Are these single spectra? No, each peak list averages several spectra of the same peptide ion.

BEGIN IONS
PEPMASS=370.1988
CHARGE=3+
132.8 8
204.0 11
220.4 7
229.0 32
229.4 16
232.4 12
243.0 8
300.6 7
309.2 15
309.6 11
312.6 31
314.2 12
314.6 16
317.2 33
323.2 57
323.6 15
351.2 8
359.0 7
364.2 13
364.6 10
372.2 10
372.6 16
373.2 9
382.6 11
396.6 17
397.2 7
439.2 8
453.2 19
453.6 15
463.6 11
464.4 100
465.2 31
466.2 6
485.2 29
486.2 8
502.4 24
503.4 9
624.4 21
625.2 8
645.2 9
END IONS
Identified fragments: y2 at 204.0, y3 at 317.2, y4 at 464.4, y5 at 624.4, y5++ at 312.6, b3 at 372.2, b4 at 485.2, b5 at 645.2, b5++ at 323.2, b6++ at 396.6, b7++ at 453.2, b5-H2O++ at 314.2, a2 at 229.0, parent-H2O+++ at 364.6, y4 isotope at 465.2, b4 isotope at 486.2
Suggested sequence: KQDIC(+57.02)FLGK
Confidence in the match: 0.99
Runners-up: none in contention
Mods: carbamidomethylation on C5
Chemical formula: C49H81N13O14S
Matched intensity: 62%

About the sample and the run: Species: Danio rerio. The fragmentation method was CID. The fragment scans are low resolution (about ±0.5 m/z).